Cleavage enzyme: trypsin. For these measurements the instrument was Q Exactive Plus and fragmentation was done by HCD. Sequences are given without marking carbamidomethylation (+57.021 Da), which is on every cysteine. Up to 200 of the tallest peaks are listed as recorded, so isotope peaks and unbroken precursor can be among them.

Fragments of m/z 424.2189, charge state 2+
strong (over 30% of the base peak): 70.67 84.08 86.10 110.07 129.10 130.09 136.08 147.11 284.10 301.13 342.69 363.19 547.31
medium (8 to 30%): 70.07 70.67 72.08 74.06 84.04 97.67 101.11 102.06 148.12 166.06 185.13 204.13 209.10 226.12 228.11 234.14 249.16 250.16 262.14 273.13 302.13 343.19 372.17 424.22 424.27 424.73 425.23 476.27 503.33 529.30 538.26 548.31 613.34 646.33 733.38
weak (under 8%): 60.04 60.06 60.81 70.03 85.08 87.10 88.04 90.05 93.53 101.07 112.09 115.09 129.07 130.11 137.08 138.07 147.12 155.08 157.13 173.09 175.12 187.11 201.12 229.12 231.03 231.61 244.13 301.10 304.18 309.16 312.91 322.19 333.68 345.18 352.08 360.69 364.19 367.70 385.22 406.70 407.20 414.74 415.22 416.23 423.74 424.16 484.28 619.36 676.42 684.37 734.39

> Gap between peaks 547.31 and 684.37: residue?
A gap of 137.06 fits histidine (H), residue mass 137.06.

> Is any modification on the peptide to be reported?
No modification to report.

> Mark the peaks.
147.11 y1, 262.14 y2, 363.19 y3, 476.27 y4, 547.31 y5, 684.37 y6, 342.69 y6(2+), 301.13 b2, 372.17 b3, 129.10 y1-H2O, 130.09 y1-NH3, 244.13 y2-H2O, 345.18 y3-H2O, 529.30 y5-H2O, 333.68 y6-H2O(2+), 273.13 a2, 415.22 prec-H2O(2+), 424.22 prec(2+), 157.13 int AI-CO, 185.13 int AI, 209.10 int HA, 322.19 int HAI, 74.06 Imm-T, 84.08 Imm-K-NH3, 86.10 Imm-L/I, 88.04 Imm-D, 101.11 Imm-K, 110.07 Imm-H, 136.08 Imm-Y, 85.08 Imm-K-NH3 iso1, 87.10 Imm-L/I iso1, 130.11 y1-H2O iso1, 137.08 Imm-Y iso1, 148.12 y1 iso1, 302.13 b2 iso1, 343.19 y6(2+) iso1, 364.19 y3 iso1, 548.31 y5 iso1

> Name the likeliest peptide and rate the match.
1) YHAITDK (99%)